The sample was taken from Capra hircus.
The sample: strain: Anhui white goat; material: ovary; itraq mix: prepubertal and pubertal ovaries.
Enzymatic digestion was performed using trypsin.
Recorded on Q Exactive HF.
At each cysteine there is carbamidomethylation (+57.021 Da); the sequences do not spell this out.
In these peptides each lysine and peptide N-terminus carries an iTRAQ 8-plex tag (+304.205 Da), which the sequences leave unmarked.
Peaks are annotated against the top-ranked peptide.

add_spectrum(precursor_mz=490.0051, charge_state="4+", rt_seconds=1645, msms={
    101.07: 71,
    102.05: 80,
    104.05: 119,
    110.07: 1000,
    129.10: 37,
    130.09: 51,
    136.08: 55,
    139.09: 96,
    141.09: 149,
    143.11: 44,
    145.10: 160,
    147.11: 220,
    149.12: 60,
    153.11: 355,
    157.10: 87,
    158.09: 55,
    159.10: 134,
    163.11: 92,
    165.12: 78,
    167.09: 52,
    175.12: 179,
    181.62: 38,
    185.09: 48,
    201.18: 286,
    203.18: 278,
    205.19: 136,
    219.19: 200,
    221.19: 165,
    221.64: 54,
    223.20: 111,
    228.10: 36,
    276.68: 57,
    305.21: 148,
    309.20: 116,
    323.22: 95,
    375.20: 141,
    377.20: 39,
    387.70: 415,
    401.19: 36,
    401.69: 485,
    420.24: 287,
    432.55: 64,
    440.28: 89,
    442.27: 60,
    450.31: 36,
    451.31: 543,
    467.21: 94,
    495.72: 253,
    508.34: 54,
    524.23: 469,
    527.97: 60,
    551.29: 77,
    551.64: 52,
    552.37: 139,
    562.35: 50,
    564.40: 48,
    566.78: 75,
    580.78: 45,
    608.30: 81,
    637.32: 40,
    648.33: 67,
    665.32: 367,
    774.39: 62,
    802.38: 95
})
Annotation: 451.31 = y1, 552.37 = y2, 276.68 = y2++, 420.24 = b1, 608.30 = b3, 665.32 = b4, 802.38 = b5, 401.69 = b5++, 467.21 = b6++, 495.72 = b7++, 524.23 = b8++, 580.78 = b9++, 774.39 = a5, 104.05 = imm(M), 110.07 = imm(H)
Sequence: DMGGHMGGLSGTTK
Confidence in the match: 99%
Modified residues: only the fixed ones
Calculated mass: 1956.0018 Da
Mass error: -5.4 ppm
Bond coverage: 10 of 13
Order not shown by the fragments: M2-G3, S10-T12